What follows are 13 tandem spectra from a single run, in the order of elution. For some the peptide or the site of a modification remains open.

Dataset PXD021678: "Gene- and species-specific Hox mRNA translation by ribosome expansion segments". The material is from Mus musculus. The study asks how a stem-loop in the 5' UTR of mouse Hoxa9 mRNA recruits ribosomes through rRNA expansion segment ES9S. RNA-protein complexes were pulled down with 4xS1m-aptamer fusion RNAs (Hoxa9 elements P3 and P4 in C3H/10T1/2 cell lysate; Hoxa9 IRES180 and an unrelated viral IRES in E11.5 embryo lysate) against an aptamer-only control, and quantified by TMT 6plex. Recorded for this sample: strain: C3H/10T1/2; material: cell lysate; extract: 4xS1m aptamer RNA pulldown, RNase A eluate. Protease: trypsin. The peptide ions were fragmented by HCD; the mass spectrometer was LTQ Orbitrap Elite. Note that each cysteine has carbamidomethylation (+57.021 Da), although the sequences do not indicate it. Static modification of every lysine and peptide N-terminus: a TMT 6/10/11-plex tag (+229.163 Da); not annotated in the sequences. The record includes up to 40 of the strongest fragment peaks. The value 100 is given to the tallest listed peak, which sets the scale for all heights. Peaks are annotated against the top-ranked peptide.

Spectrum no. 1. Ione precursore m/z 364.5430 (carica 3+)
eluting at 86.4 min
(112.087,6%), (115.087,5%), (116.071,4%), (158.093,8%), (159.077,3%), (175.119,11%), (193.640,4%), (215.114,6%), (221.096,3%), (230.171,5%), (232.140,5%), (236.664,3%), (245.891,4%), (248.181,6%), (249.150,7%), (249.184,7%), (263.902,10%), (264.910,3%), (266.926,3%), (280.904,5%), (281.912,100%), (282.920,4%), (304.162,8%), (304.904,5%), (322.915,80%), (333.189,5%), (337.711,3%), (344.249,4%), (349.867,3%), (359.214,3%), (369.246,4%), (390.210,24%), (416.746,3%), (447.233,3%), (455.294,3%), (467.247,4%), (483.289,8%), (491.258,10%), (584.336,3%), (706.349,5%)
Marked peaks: y1 at 175.12, y2 at 232.14, y3 at 333.19, y4 at 390.21, y5 at 491.26, y7 at 706.35, b1^2 at 193.64, y1-NH3 at 158.09, y2-NH3 at 215.11, b2-NH3 at 483.29, b3-NH3 at 584.34, imm. R-NH3 at 112.09, intact tag at 230.17
Best match: RNTTGTGR
Chance of being right: 99%
Competing matches: none in contention
Molecular formula: C40[13C]4H79N16[15N]O15 | Calculated mass: 1090.6046 Da

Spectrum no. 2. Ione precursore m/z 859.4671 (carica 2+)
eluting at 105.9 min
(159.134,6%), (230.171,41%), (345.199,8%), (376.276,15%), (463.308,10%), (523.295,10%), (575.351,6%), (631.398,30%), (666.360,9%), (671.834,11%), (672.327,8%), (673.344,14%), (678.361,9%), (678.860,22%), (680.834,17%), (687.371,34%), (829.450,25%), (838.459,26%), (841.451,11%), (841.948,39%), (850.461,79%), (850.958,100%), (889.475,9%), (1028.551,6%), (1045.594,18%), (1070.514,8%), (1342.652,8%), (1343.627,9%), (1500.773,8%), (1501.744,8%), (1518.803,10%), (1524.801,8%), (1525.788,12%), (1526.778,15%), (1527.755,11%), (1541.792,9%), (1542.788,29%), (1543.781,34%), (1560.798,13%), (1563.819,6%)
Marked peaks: y1 at 376.28, y2 at 463.31, y4 at 631.40, y6 at 889.48, y7 at 1045.59, y7^2 at 523.30, y10^2 at 687.37, b1 at 345.20, b4 at 673.34, b5 at 829.45, b10 at 1342.65, b10^2 at 671.83, y7-NH3 at 1028.55, y10-H2O^2 at 678.36, y10-NH3^2 at 678.86, b7-NH3 at 1070.51, parent-H2O^2 at 850.46, parent-NH3^2 at 850.96, intact tag at 230.17
Best match: DGRDREEPASK
Chance of being right: 99%
Competing matches: none in contention
Molecular formula: C65[13C]8H122N20[15N]2O25 | Calculated mass: 1716.9161 Da

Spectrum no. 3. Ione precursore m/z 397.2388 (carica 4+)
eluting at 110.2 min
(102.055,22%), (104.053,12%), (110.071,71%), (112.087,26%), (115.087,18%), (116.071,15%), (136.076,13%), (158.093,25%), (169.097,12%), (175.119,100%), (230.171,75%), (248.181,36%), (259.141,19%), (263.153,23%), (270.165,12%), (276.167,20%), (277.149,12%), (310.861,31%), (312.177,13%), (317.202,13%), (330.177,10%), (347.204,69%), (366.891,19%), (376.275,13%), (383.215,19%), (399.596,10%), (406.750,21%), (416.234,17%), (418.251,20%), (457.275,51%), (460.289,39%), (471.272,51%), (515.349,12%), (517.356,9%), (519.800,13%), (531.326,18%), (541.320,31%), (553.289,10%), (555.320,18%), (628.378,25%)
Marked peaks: y1 at 175.12, y2 at 276.17, y3 at 347.20, y4 at 460.29, y5 at 531.33, y6 at 628.38, b1 at 317.20, b2 at 418.25, y1-NH3 at 158.09, y2-NH3 at 259.14, y3-NH3 at 330.18, b5-NH3^2 at 406.75, b7-NH3^2 at 519.80, b8-NH3^2 at 555.32, int. PA at 169.10, int. VRRE at 541.32, imm. E at 102.06, imm. R-NH3 at 112.09, intact tag at 230.17
Best match: STVRREPALATR
Chance of being right: 99%
Competing matches: none in contention
Molecular formula: C64[13C]4H121N22[15N]O20 | Calculated mass: 1584.9263 Da

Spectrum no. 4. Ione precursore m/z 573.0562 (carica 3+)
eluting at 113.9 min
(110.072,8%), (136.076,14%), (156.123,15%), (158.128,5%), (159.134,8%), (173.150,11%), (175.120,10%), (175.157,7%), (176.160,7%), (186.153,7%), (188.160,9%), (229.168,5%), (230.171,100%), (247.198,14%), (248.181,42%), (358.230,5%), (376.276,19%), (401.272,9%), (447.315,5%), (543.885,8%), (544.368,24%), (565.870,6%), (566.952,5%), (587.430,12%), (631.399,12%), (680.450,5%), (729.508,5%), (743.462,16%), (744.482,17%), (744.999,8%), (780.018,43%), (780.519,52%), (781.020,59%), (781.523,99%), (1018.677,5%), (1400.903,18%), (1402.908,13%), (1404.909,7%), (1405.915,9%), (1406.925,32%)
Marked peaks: y1 at 376.28, y2 at 447.32, y3 at 544.37, y4 at 631.40, y7^2 at 565.87, b1 at 587.43, b3 at 729.51, b4^2 at 543.89, intact tag at 230.17
Best match: KAAKSPAK
Chance of being right: 90%
Competing matches: none in contention
Molecular formula: C67[13C]16H145N15[15N]4O18 | Calculated mass: 1716.1433 Da

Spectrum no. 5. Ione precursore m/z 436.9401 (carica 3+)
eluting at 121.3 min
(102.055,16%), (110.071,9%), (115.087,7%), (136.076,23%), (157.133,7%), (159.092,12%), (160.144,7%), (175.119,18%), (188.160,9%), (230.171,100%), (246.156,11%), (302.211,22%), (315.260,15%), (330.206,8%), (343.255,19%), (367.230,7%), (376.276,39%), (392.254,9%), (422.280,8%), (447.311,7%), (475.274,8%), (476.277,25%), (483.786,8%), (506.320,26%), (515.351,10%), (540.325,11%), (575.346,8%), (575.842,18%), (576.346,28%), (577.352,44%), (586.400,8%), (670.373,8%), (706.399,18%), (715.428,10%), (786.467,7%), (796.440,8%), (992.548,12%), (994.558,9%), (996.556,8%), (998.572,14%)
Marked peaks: y1 at 376.28, y3^2 at 302.21, y6^2 at 483.79, b1 at 343.26, b2 at 506.32, b3 at 577.35, b4 at 706.40, y2-NH3 at 515.35, y4-NH3 at 715.43, y5-NH3 at 786.47, y6-NH3^2 at 475.27, a1 at 315.26, imm. E at 102.06, imm. Y at 136.08, intact tag at 230.17
Best match: IYAEARK
Chance of being right: 90%
Competing matches: none in contention
Molecular formula: C54[13C]8H103N13[15N]2O15 | Calculated mass: 1307.7967 Da

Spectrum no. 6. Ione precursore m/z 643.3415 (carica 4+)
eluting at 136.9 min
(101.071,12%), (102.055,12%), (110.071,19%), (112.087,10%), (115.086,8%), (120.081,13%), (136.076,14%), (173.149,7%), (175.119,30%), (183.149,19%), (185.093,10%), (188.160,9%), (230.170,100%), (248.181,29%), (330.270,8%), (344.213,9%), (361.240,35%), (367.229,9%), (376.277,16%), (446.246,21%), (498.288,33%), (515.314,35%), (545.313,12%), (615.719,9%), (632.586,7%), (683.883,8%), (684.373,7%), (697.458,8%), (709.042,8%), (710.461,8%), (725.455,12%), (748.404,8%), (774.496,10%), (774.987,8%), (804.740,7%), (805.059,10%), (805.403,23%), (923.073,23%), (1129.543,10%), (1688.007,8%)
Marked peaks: y1 at 175.12, y9^2 at 683.88, y10^2 at 748.40, y16^3 at 709.04, b2 at 446.25, b3 at 545.31, imm. Q at 101.07, imm. E at 102.06, imm. R-NH3 at 112.09, imm. F at 120.08, intact tag at 230.17
Best match: TDVARDSTETEEQKFLSR
Chance of being right: 90%
Competing matches: none in contention
Molecular formula: C103[13C]8H182N28[15N]2O39 | Calculated mass: 2569.3390 Da

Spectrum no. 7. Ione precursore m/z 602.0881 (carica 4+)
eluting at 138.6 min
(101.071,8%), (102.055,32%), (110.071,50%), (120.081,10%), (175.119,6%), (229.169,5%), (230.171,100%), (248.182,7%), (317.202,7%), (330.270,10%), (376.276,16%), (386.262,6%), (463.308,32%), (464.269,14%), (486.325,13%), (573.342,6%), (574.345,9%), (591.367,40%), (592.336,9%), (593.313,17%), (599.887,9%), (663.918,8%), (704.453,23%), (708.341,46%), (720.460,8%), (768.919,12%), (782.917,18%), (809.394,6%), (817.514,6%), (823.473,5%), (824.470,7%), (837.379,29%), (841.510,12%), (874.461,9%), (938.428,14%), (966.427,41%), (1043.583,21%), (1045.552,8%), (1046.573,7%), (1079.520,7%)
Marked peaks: y1 at 376.28, y2 at 463.31, y3 at 591.37, y4 at 704.45, y5 at 841.51, y6^2 at 599.89, y7^2 at 663.92, y8^2 at 720.46, b1 at 317.20, b2 at 464.27, b3 at 593.31, b4 at 708.34, b5 at 837.38, b6 at 966.43, b7 at 1079.52, b9^2 at 782.92, y3-NH3 at 574.35, a5 at 809.39, a6 at 938.43, int. QK at 486.33, imm. Q at 101.07, imm. E at 102.06, imm. H at 110.07, imm. F at 120.08, intact tag at 230.17
Best match: SFEDEEIQKHLQSK
Chance of being right: 99%
Competing matches: none in contention
Molecular formula: C98[13C]12H176N23[15N]3O33 | Calculated mass: 2404.3207 Da

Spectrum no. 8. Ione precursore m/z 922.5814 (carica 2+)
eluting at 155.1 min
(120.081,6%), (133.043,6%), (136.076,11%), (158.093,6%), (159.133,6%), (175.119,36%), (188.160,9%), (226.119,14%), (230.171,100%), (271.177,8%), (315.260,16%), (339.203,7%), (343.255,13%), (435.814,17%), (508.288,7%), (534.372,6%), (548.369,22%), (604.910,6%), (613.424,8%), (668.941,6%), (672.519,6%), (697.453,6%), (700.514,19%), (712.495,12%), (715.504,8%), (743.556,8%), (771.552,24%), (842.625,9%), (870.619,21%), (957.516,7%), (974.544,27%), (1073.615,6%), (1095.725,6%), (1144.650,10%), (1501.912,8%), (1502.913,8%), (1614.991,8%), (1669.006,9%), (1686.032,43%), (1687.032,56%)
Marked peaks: y1 at 175.12, y4 at 508.29, y8 at 974.54, y9 at 1073.62, y10 at 1144.65, y11 at 1501.91, b1 at 343.26, b2 at 700.51, b3 at 771.55, b4 at 870.62, b6 at 1095.73, b6^2 at 548.37, b7^2 at 604.91, b8^2 at 668.94, b9^2 at 697.45, y1-NH3 at 158.09, y2-NH3 at 271.18, y8-NH3 at 957.52, a1 at 315.26, a2 at 672.52, a3 at 743.56, a4 at 842.63, int. PQ at 226.12, int. PQL at 339.20, imm. Y at 136.08, intact tag at 230.17, y11 13C at 1502.91
Best match: IKAVPQLQGYLR
Chance of being right: 99%
Competing matches: none in contention
Molecular formula: C80[13C]8H148N20[15N]2O20 | Calculated mass: 1843.1449 Da

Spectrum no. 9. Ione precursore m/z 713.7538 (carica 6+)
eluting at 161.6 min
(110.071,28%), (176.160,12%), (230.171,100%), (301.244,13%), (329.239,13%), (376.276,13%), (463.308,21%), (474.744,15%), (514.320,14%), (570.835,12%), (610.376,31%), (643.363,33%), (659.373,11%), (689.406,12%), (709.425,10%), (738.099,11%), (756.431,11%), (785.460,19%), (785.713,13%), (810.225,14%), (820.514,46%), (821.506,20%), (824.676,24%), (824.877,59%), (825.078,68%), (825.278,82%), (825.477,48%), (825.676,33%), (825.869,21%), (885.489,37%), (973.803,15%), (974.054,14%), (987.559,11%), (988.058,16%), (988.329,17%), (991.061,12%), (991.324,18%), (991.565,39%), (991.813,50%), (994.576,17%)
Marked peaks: y1 at 376.28, y2 at 463.31, y3 at 610.38, y5 at 820.51, y13^3 at 738.10, b1 at 329.24, b3 at 514.32, b4 at 643.36, b6 at 885.49, b8^2 at 570.84, b15^3 at 689.41, a1 at 301.24, intact tag at 230.17
Best match: VGQEIEVRPGIVSKDSEGKLMCKPIFSK
Chance of being right: 90%
Competing matches: none in contention
Molecular formula: C177[13C]20H331N42[15N]5O52S2 | Calculated mass: 4276.4665 Da

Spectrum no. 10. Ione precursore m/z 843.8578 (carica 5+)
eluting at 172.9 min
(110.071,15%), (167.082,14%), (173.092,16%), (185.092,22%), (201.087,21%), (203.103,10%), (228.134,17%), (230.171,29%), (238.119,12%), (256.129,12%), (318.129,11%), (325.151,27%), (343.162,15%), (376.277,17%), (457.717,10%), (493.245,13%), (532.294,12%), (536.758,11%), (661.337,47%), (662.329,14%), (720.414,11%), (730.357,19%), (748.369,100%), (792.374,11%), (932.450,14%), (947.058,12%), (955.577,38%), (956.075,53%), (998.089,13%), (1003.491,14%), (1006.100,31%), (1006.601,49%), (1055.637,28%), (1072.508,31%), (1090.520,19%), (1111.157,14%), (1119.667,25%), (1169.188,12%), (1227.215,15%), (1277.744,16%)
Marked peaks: y1 at 376.28, y14^2 at 955.58, y15^2 at 1006.10, y16^2 at 1055.64, y17^2 at 1119.67, y18^2 at 1169.19, b4 at 532.29, b5 at 661.34, b6 at 748.37, b8 at 932.45, b9 at 1003.49, b10 at 1090.52, y14-NH3^2 at 947.06, y17-NH3^2 at 1111.16, b6-H2O at 730.36, b10-H2O at 1072.51, int. SP-H2O at 167.08, int. AT at 173.09, int. SP at 185.09, int. AE at 201.09, int. TT at 203.10, int. VQ at 228.13, int. PSA-H2O at 238.12, int. PSA at 256.13, int. TTD at 318.13, int. DVQ at 343.16, intact tag at 230.17, y14^2 13C at 956.08, y15^2 13C at 1006.60
Best match: GSASESPSASVAEATTTDVQVTPTALLQLDREQIRK
Chance of being right: 90%
Competing matches: none in contention
Molecular formula: C173[13C]8H306N48[15N]2O64 | Calculated mass: 4214.2436 Da

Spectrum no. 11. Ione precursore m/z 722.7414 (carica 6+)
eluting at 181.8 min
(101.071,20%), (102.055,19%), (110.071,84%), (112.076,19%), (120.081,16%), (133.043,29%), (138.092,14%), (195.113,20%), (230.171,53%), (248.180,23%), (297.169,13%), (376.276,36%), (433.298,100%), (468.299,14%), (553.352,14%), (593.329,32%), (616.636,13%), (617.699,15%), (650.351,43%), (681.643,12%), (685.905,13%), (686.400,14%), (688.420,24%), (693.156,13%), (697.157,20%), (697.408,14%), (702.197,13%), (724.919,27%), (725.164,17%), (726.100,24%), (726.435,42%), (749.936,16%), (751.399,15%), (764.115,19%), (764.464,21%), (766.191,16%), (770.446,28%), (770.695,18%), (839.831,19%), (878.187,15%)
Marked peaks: y1 at 376.28, y2 at 433.30, y3 at 593.33, y3^2 at 297.17, y4 at 650.35, y5 at 751.40, b13^3 at 726.10, imm. Q at 101.07, imm. E at 102.06, imm. H at 110.07, imm. C(cam) at 133.04, intact tag at 230.17, b13^3 13C at 726.44
Best match: KLPSYGMQKELVNLINNHQVTVISGETGCGK
Chance of being right: 60%
Competing matches: none in contention

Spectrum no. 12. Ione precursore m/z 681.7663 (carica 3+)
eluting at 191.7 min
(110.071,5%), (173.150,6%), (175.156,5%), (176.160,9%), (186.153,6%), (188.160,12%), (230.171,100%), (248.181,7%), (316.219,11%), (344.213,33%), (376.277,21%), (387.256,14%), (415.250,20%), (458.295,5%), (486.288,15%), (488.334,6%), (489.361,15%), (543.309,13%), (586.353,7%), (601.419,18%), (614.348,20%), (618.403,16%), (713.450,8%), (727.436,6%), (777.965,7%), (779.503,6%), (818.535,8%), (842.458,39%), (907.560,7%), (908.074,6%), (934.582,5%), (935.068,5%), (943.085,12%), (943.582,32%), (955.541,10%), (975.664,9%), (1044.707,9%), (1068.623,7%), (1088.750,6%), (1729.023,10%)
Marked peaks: y1 at 376.28, y2 at 489.36, y3 at 618.40, y4 at 975.66, y4^2 at 488.33, y5 at 1088.75, y6^2 at 601.42, y10^2 at 779.50, b1 at 344.21, b2 at 415.25, b3 at 486.29, b4 at 543.31, b5 at 614.35, b6 at 727.44, b7 at 842.46, b8 at 955.54, b9 at 1068.62, b10^2 at 713.45, b11^2 at 777.97, a1 at 316.22, a2 at 387.26, a3 at 458.30, a5 at 586.35, intact tag at 230.17
Best match: NAAGALDLLKELK
Chance of being right: 99%
Competing matches: none in contention
Molecular formula: C84[13C]12H166N19[15N]3O25 | Calculated mass: 2042.2708 Da

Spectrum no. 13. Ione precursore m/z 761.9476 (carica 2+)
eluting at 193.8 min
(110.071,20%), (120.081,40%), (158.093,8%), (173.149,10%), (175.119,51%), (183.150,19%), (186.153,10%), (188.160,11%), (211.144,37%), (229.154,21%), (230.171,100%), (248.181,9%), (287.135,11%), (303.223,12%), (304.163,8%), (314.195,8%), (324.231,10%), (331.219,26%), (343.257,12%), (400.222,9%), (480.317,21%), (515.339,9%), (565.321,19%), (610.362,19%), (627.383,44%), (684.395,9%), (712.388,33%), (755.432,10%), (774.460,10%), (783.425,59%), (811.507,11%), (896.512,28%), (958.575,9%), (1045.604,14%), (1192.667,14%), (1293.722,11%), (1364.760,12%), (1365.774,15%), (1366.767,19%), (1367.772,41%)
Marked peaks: y1 at 175.12, y2 at 304.16, y5 at 627.38, y5^2 at 314.20, y7 at 811.51, y8 at 958.58, y9 at 1045.60, y10 at 1192.67, b1 at 331.22, b3 at 565.32, b4 at 712.39, b5 at 783.43, b6 at 896.51, y1-NH3 at 158.09, y2-NH3 at 287.14, y3-NH3 at 400.22, y5-NH3 at 610.36, a1 at 303.22, a4 at 684.40, a5 at 755.43, int. IP-CO at 183.15, int. IP at 211.14, int. IPL at 324.23, imm. F at 120.08, intact tag at 230.17
Best match: TFSFAIPLIER
Chance of being right: 99%
Competing matches: none in contention
Molecular formula: C70[13C]4H116N15[15N]O18 | Calculated mass: 1521.8758 Da